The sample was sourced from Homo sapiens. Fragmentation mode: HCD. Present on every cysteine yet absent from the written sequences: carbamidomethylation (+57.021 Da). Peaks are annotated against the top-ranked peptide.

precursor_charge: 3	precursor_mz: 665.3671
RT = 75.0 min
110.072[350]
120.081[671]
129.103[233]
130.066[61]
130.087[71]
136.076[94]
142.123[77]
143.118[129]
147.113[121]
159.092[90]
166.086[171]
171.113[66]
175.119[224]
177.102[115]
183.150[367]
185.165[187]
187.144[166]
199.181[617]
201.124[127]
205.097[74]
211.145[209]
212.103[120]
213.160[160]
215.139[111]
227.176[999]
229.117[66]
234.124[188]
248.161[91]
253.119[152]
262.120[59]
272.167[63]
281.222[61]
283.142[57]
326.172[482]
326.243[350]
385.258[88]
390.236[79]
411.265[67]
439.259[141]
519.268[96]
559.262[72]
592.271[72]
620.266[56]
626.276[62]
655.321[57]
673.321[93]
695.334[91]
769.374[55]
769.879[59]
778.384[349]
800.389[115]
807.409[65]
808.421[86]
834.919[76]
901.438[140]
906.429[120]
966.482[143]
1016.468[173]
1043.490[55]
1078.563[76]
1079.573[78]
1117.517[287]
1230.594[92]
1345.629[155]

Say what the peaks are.
mz,ion
147.113,y1 +K
248.161,y2 +T
390.236,y4 +AA
800.389,y8
901.438,y9 +T
1016.468,y10 +D
1117.517,y11 +T
559.262,y11++
1230.594,y12 +L
1345.629,y13 +D
673.321,y13++
778.384,y15++ +PL
834.919,y16++ +L
227.176,b2 +IL
326.243,b3 +V
129.103,y1-H2O
130.087,y1-NH3
769.374,y15-H2O++
769.879,y15-NH3++
199.181,a2
183.150,internal-LP-CO
185.165,internal-LV-CO
187.144,internal-LT-CO
201.124,internal-LD-CO
211.145,internal-LP
213.160,internal-LV
215.139,internal-LT
229.117,internal-LD
326.172,internal-PLD
439.259,internal-LPLD
110.072,H immonium

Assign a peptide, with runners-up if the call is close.
  ILVLPLDLTDTGSHEAATK (very high, 99%)

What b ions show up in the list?
b2 and b3.

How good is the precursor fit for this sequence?
Referenced to the computed m/z of 665.3650, the error is +3.2 ppm.

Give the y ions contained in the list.
y1, y2, y4, y8, y9, y10, y11, y12, y13, y15 and y16.